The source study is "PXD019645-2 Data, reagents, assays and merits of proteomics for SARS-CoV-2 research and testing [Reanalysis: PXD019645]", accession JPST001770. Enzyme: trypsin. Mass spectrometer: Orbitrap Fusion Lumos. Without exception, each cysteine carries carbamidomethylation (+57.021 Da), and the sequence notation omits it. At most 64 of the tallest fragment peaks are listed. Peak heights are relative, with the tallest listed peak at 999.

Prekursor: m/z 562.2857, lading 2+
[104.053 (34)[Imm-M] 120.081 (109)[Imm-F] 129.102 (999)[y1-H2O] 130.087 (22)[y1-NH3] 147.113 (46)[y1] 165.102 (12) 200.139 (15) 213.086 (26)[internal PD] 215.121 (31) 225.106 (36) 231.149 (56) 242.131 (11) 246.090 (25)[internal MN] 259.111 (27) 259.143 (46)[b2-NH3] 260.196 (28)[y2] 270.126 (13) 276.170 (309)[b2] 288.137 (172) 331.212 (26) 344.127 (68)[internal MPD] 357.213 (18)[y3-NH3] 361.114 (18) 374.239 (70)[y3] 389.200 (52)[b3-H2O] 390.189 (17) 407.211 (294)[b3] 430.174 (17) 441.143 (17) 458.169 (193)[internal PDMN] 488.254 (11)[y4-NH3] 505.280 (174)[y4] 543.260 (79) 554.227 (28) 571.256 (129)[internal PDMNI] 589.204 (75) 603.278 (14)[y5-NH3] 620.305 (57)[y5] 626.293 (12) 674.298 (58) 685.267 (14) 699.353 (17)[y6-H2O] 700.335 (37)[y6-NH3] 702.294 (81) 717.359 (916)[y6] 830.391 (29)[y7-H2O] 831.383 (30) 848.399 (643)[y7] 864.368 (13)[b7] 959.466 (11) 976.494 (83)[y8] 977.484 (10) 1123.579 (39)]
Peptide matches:
#1 FKMPDMNIK: 0.99
Modifications: none
Theoretical neutral mass: 1122.5566 Da
Precursor mass error: +0.2 ppm
Cleavages seen: 8 of 8
Order taken from the database: none